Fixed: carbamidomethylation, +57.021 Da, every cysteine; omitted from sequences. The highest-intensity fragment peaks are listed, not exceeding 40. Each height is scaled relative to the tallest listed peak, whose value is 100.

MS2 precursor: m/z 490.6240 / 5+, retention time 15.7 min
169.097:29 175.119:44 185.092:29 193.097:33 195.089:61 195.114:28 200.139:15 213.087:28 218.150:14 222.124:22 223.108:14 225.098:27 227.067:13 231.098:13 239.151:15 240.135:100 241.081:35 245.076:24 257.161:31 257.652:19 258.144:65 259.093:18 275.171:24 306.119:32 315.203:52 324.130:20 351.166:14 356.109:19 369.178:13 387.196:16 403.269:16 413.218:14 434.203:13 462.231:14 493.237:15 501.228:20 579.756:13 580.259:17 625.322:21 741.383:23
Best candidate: HGEW[+15.9949]RPSYEKEEDEEEKQK (prob. 0.35)
Annotation: 195.089 [b2]; 257.161 [y2-18]; 257.652 [y4-18^2]; 258.144 [y2-17]; 275.171 [y2]; 306.119 [b3-18]; 324.130 [b3]; 387.196 [y6-17^2]; 403.269 [y3]; 579.756 [b9^2]; 580.259 [b9^2 iso1]

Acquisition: The digestion used trypsin. Fragmented by HCD.